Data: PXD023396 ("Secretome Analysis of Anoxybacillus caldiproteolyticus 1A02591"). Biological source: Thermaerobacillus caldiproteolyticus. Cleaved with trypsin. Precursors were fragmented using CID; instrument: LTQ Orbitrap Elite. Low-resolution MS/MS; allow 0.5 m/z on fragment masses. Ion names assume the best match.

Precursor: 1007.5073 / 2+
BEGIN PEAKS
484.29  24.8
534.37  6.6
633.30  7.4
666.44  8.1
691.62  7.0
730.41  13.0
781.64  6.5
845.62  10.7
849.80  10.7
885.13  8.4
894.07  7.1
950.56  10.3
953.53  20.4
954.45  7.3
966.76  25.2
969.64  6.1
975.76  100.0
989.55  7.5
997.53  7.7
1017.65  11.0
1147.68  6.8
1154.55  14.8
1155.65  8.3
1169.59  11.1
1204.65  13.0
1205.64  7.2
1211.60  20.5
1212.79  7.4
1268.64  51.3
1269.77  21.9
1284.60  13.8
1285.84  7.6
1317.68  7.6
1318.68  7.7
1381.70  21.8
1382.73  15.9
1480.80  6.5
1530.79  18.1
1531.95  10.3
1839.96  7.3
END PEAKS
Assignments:
484.29 → y4
534.37 → b5
633.30 → b6
691.62 → y13²⁺
730.41 → y6
845.62 → y7
969.64 → a10
997.53 → b10
1017.65 → y9
1154.55 → y10
1155.65 → y10+i
1169.59 → b12
1211.60 → y11
1212.79 → y11+i
1268.64 → y12
1269.77 → y12+i
1284.60 → b13
1381.70 → y13
1382.73 → y13+i
1480.80 → y14
1530.79 → b15
1531.95 → b15+i
1839.96 → b18
Candidate: DITGFVLGGHGDDM(+15.99)VPLVR
Conf.: firm
Also possible: -
Formula: C88H140N24O28S
Calculated mass: 2012.9990 Da
Error: +0.5 ppm
Explained intensity: 55%
Backbone bonds with an ion: 10 of 18
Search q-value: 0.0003
Protein's organism: Thermaerobacillus caldiproteolyticus
Measured neutral mass: 2013.000 Da
Order not shown by the fragments: D1-F5, G11-D12, M14-V15, P16-V18